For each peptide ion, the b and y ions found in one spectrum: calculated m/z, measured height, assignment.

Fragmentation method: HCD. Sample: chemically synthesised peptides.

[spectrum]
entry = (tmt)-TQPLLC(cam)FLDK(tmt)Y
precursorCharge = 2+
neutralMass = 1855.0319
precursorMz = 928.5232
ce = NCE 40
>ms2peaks
mz 331.218, h 719, annotation b1
mz 459.276, h 929, annotation b2
mz 539.339, h 999, annotation y2
mz 556.329, h 170, annotation b3
mz 654.366, h 250, annotation y3
mz 669.413, h 380, annotation b4
mz 767.450, h 160, annotation y4
mz 782.497, h 250, annotation b5
mz 914.518, h 350, annotation y5
mz 942.528, h 170, annotation b6
mz 1074.549, h 240, annotation y6
mz 1089.596, h 100, annotation b7
mz 1187.633, h 160, annotation y7
mz 1202.681, h 40, annotation b8
mz 1300.717, h 80, annotation y8
mz 1317.707, h 140, annotation b9
mz 1397.770, h 200, annotation y9

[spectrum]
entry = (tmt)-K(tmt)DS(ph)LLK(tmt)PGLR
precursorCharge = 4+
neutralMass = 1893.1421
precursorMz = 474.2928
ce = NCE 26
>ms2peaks
mz 175.119, h 420, annotation y1
mz 294.218, h 60, annotation b1²⁺
mz 351.731, h 999, annotation b2²⁺
mz 400.271, h 150, annotation y5²⁺
mz 435.230, h 70, annotation b3²⁺
mz 442.277, h 350, annotation y4
mz 456.813, h 130, annotation y6²⁺
mz 484.965, h 400, annotation b6³⁺
mz 513.355, h 420, annotation y7²⁺
mz 536.323, h 80, annotation b8³⁺
mz 574.017, h 260, annotation b9³⁺
mz 596.854, h 230, annotation y8²⁺

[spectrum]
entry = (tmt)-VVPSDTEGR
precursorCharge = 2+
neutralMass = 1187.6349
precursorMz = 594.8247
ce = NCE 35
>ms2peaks
mz 175.119, h 280, annotation y1
mz 232.140, h 689, annotation y2
mz 329.239, h 999, annotation b1
mz 361.183, h 40, annotation y3
mz 381.175, h 30, annotation y7²⁺
mz 428.307, h 879, annotation b2
mz 462.231, h 809, annotation y4
mz 577.258, h 30, annotation y5
mz 612.392, h 50, annotation b4
mz 664.290, h 30, annotation y6
mz 727.419, h 390, annotation b5
mz 761.342, h 480, annotation y7
mz 828.466, h 90, annotation b6
mz 860.411, h 240, annotation y8
mz 957.509, h 100, annotation b7

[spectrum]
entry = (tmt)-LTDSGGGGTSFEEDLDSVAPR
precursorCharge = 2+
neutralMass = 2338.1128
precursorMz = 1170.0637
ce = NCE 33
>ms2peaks
mz 175.119, h 50, annotation y1
mz 272.172, h 160, annotation y2
mz 343.209, h 160, annotation y3
mz 343.254, h 340, annotation b1
mz 442.277, h 40, annotation y4
mz 444.302, h 150, annotation b2
mz 529.309, h 999, annotation y5
mz 559.329, h 839, annotation b3
mz 644.336, h 70, annotation y6
mz 646.361, h 130, annotation b4
mz 703.382, h 80, annotation b5
mz 757.420, h 480, annotation y7
mz 760.404, h 90, annotation b6
mz 817.425, h 80, annotation b7
mz 872.447, h 80, annotation y8
mz 874.447, h 60, annotation b8
mz 975.494, h 80, annotation b9
mz 1001.490, h 90, annotation y9
mz 1062.526, h 70, annotation b10
mz 1130.532, h 40, annotation y10
mz 1209.595, h 50, annotation b11
mz 1277.601, h 30, annotation y11
mz 1338.637, h 60, annotation b12
mz 1364.633, h 30, annotation y12
mz 1465.681, h 20, annotation y13
mz 1467.680, h 40, annotation b13
mz 1522.702, h 20, annotation y14
mz 1579.724, h 20, annotation y15
mz 1582.707, h 100, annotation b14
mz 1636.745, h 20, annotation y16
mz 1693.766, h 20, annotation y17
mz 1695.791, h 10, annotation b15
mz 1780.798, h 100, annotation y18
mz 1810.818, h 70, annotation b16
mz 1996.918, h 30, annotation b18

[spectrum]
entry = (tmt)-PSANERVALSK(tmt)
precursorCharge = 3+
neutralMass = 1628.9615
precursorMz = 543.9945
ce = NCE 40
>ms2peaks
mz 288.700, h 10, annotation y3²⁺
mz 327.223, h 10, annotation b1
mz 376.276, h 410, annotation y1
mz 414.255, h 280, annotation b2
mz 442.743, h 410, annotation b6²⁺
mz 451.803, h 360, annotation y6²⁺
mz 463.308, h 999, annotation y2
mz 485.292, h 340, annotation b3
mz 492.277, h 60, annotation b7²⁺
mz 516.324, h 90, annotation y7²⁺
mz 527.796, h 90, annotation b8²⁺
mz 573.346, h 60, annotation y8²⁺
mz 576.392, h 569, annotation y3
mz 584.338, h 100, annotation b9²⁺
mz 599.335, h 519, annotation b4
mz 608.864, h 90, annotation y9²⁺
mz 627.854, h 70, annotation b10²⁺
mz 647.429, h 809, annotation y4
mz 652.380, h 180, annotation y10²⁺
mz 746.497, h 440, annotation y5
mz 884.479, h 20, annotation b6
mz 983.547, h 20, annotation b7
mz 1054.584, h 20, annotation b8
mz 1167.668, h 20, annotation b9
mz 1254.700, h 20, annotation b10
mz 1303.753, h 70, annotation y10

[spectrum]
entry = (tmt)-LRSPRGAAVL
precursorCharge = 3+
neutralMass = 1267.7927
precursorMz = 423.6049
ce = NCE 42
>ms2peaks
mz 132.102, h 811, annotation y1
mz 231.170, h 130, annotation y2
mz 250.181, h 376, annotation b2²⁺
mz 293.697, h 101, annotation b3²⁺
mz 343.254, h 188, annotation b1
mz 420.274, h 174, annotation b5²⁺
mz 448.785, h 290, annotation b6²⁺
mz 484.304, h 999, annotation b7²⁺
mz 519.822, h 521, annotation b8²⁺
mz 569.356, h 319, annotation b9²⁺
mz 586.367, h 43, annotation y6
mz 683.420, h 145, annotation y7
mz 770.452, h 116, annotation y8
mz 967.600, h 58, annotation b7

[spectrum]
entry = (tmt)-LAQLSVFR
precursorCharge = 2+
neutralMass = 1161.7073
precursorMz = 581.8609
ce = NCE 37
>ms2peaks
mz 175.119, h 729, annotation y1
mz 322.187, h 80, annotation y2
mz 343.254, h 360, annotation b1
mz 414.291, h 270, annotation b2
mz 421.256, h 50, annotation y3
mz 508.288, h 140, annotation y4
mz 542.350, h 669, annotation b3
mz 621.372, h 150, annotation y5
mz 655.434, h 460, annotation b4
mz 742.466, h 999, annotation b5
mz 749.430, h 180, annotation y6
mz 820.468, h 819, annotation y7
mz 841.534, h 430, annotation b6
mz 988.603, h 260, annotation b7

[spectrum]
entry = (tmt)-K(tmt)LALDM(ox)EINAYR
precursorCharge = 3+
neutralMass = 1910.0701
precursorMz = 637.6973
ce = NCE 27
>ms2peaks
mz 175.119, h 30, annotation y1
mz 294.218, h 10, annotation b1²⁺
mz 350.760, h 20, annotation b2²⁺
mz 386.278, h 60, annotation b3²⁺
mz 442.820, h 30, annotation b4²⁺
mz 500.334, h 160, annotation b5²⁺
mz 523.262, h 10, annotation y4
mz 636.346, h 20, annotation y5
mz 638.373, h 999, annotation b7²⁺
mz 694.915, h 10, annotation b8²⁺
mz 751.936, h 10, annotation b9²⁺
mz 765.389, h 10, annotation y6
mz 787.455, h 20, annotation b10²⁺
mz 912.424, h 30, annotation y7

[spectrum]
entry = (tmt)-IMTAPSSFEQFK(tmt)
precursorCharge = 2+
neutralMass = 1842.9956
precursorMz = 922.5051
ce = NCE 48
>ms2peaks
mz 343.254, h 999, annotation b1
mz 376.276, h 260, annotation y1
mz 474.295, h 649, annotation b2
mz 523.344, h 150, annotation y2
mz 575.342, h 370, annotation b3
mz 646.380, h 140, annotation b4
mz 651.403, h 40, annotation y3
mz 780.445, h 20, annotation y4
mz 830.464, h 10, annotation b6
mz 917.496, h 10, annotation b7
mz 927.514, h 10, annotation y5

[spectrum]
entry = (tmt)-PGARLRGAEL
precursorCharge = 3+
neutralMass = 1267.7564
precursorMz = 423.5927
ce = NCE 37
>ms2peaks
mz 132.102, h 999, annotation y1
mz 306.195, h 391, annotation b4²⁺
mz 362.737, h 87, annotation b5²⁺
mz 384.244, h 608, annotation b2
mz 407.748, h 43, annotation y7²⁺
mz 443.267, h 43, annotation y8²⁺
mz 455.282, h 261, annotation b3
mz 469.298, h 87, annotation b7²⁺
mz 471.778, h 130, annotation y9²⁺
mz 504.817, h 87, annotation b8²⁺
mz 545.304, h 282, annotation y5
mz 569.338, h 109, annotation b9²⁺
mz 658.388, h 261, annotation y6
mz 724.467, h 22, annotation b5

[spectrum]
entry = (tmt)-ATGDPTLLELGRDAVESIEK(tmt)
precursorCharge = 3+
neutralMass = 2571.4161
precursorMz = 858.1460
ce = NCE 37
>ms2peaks
mz 188.642, h 10, annotation y1²⁺
mz 301.207, h 130, annotation b1
mz 376.276, h 330, annotation y1
mz 402.255, h 50, annotation b2
mz 459.276, h 10, annotation b3
mz 505.318, h 130, annotation y2
mz 574.303, h 999, annotation b4
mz 618.402, h 70, annotation y3
mz 666.870, h 20, annotation y10²⁺
mz 705.434, h 130, annotation y4
mz 723.412, h 180, annotation y11²⁺
mz 772.404, h 70, annotation b6
mz 784.928, h 110, annotation b13²⁺
mz 820.446, h 40, annotation b14²⁺
mz 834.477, h 100, annotation y5
mz 844.475, h 50, annotation y13²⁺
mz 869.980, h 30, annotation b15²⁺
mz 885.488, h 100, annotation b7
mz 933.545, h 60, annotation y6
mz 934.502, h 80, annotation b16²⁺
mz 978.018, h 40, annotation b17²⁺
mz 998.572, h 50, annotation b8
mz 1000.067, h 849, annotation y16²⁺
mz 1004.583, h 90, annotation y7
mz 1034.560, h 30, annotation b18²⁺
mz 1086.091, h 60, annotation y18²⁺
mz 1099.081, h 80, annotation b19²⁺
mz 1119.609, h 60, annotation y8
mz 1127.615, h 100, annotation b9
mz 1136.615, h 100, annotation y19²⁺

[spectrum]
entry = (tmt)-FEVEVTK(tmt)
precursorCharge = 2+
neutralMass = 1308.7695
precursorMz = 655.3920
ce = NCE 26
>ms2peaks
mz 376.276, h 420, annotation y1
mz 377.239, h 579, annotation b1
mz 477.323, h 639, annotation y2
mz 506.281, h 999, annotation b2
mz 576.392, h 629, annotation y3
mz 605.350, h 609, annotation b3
mz 705.434, h 699, annotation y4
mz 734.392, h 819, annotation b4
mz 804.503, h 789, annotation y5
mz 833.461, h 500, annotation b5
mz 933.545, h 639, annotation y6
mz 934.508, h 380, annotation b6

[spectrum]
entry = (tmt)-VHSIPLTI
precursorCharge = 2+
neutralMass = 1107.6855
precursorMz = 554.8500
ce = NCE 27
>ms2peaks
mz 132.102, h 20, annotation y1
mz 233.150, h 260, annotation y2
mz 329.239, h 40, annotation b1
mz 333.710, h 160, annotation b4²⁺
mz 382.237, h 170, annotation b5²⁺
mz 438.779, h 210, annotation b6²⁺
mz 443.286, h 539, annotation y4
mz 466.298, h 50, annotation b2
mz 489.303, h 130, annotation b7²⁺
mz 553.330, h 180, annotation b3
mz 556.370, h 10, annotation y5
mz 666.414, h 999, annotation b4
mz 876.550, h 150, annotation b6

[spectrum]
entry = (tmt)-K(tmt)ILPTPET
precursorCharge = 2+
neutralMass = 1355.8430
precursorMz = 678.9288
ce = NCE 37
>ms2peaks
mz 120.066, h 29, annotation y1
mz 249.108, h 72, annotation y2
mz 346.161, h 970, annotation y3
mz 447.209, h 72, annotation y4
mz 455.828, h 188, annotation b4²⁺
mz 506.352, h 999, annotation b5²⁺
mz 544.261, h 87, annotation y5
mz 587.428, h 478, annotation b1
mz 619.400, h 362, annotation b7²⁺
mz 700.512, h 478, annotation b2
mz 813.596, h 709, annotation b3
mz 910.649, h 58, annotation b4
mz 1011.697, h 319, annotation b5